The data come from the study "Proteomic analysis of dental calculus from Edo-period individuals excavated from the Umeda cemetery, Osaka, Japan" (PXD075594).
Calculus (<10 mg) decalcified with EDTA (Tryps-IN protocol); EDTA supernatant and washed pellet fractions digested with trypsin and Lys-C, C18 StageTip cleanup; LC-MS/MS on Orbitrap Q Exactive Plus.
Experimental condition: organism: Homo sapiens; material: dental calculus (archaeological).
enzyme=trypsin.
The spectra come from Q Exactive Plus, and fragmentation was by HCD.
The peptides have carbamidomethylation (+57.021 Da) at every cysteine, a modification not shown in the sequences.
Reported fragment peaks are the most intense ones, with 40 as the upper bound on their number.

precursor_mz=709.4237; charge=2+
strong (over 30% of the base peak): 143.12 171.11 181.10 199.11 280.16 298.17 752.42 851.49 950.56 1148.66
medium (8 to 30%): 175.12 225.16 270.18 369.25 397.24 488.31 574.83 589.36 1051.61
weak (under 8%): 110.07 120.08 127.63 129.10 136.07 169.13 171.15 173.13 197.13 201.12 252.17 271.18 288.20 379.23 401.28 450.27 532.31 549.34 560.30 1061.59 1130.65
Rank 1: GIVPTVVYTSLLR (prob. 0.99)
Modifications: none; Molecular formula: C66H112N16O18; Monoisotopic mass: 1416.8341 Da; Error: -0.8 ppm; Intensity explained: 92%; Cleavages seen: 11 of 12; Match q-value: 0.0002; Neutral mass: 1416.833 Da
Marked peaks:
imm(Y): 136.07
a2: 143.12
int(VP-CO): 169.13
b2: 171.11
int(TV-CO): 173.13
y1: 175.12
int(PT-H2O): 181.10
int(VP): 197.13
int(PT): 199.11
int(TV): 201.12
b3-H2O: 252.17
b3: 270.18
y2-NH3: 271.18
int(VPT-H2O): 280.16
y2: 288.20
int(VPT): 298.17
int(VPTV): 397.24
y3: 401.28
b5-H2O: 450.27
y4: 488.31
b6-H2O: 549.34
int(PTVVY): 560.30
y10^2+: 574.83
y5: 589.36
y6: 752.42
y7: 851.49
y8: 950.56
y9: 1051.61
y10: 1148.66